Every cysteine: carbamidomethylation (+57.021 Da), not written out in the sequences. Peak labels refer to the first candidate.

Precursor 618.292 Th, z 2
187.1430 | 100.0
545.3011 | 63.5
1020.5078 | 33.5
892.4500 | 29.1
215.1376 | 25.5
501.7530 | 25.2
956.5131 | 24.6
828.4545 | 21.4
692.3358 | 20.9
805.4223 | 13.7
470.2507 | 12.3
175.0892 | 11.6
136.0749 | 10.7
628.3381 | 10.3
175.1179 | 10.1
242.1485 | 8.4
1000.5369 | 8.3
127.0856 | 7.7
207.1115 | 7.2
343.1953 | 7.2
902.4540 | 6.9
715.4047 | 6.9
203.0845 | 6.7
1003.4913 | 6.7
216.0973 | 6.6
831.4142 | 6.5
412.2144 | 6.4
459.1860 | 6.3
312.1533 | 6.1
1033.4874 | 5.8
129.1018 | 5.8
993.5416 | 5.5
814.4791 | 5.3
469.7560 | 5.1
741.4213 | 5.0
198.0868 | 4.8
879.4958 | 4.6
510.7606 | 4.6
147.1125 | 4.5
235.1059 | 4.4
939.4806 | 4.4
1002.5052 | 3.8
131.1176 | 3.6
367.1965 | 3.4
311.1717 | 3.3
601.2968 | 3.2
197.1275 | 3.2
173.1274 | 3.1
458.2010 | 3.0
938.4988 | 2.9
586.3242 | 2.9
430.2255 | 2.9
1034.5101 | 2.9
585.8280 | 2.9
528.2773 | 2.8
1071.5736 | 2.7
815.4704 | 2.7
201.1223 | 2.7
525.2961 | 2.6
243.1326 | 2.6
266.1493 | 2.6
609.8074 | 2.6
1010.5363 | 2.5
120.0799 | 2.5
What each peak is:
* 147.1125 = y(1) +K
* 831.4142 = y(7)
* 902.4540 = y(8) +A
* 1033.4874 = y(9) +M
* 203.0845 = b(2) +AM
* 129.1018 = y(1)-H2O
* 175.0892 = a(2)
Top candidate: AMMANVDELNK
ID confidence: highly likely
Explained intensity: 8%; Backbone bonds with an ion: 4 of 10; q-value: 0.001; From protein: Eukaryotic translation initiation factor 3 subunit H (eif-3.H, O01974); Order taken from the database: A1-M2, N5-N10

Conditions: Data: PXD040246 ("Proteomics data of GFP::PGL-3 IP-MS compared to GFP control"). Material from Caenorhabditis elegans was analysed. Conditions of this sample: material: embryos; treatment: heat stress (26 °C); extract: GFP-Trap immunoprecipitation. Digestion of the proteins employed trypsin. MS2 spectra: HCD, acquired on Orbitrap Exploris 480.